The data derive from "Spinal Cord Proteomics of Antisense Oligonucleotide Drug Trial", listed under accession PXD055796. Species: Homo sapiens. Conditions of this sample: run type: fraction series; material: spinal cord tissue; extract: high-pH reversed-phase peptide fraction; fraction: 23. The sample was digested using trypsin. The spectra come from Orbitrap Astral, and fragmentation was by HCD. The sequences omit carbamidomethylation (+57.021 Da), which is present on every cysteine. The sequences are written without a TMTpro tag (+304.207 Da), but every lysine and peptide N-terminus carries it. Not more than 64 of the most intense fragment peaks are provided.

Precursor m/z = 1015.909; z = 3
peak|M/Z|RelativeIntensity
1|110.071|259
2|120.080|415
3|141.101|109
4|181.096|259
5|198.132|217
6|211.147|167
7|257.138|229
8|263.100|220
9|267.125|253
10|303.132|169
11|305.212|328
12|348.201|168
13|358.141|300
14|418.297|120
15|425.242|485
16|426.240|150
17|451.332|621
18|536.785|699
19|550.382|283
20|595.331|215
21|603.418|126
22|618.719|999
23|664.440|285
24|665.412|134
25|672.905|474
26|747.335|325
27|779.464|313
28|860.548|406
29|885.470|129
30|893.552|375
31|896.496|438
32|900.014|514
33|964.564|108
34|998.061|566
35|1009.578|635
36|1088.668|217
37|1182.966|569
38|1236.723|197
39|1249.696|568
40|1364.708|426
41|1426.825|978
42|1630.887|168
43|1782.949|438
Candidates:
  LVFDIPVFHPLVDPTSGELDVK, 0.90
Chemical formula: C131[13C]14H227N27[15N]4O39
Intensity explained: 28%
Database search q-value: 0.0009
Species: Homo sapiens
Measured neutral mass: 3044.705 Da
Peak assignments:
m/z 550.382: y2
m/z 665.412: y3
m/z 964.564: y6
m/z 1249.696: y9
m/z 1364.708: y10
m/z 418.297: b1
m/z 664.440: b3
m/z 779.464: b4
m/z 1088.668: b7
m/z 998.061: b15++
m/z 348.201: internal HPL
m/z 110.071: imm H
m/z 120.080: imm F
m/z 305.212: whole tag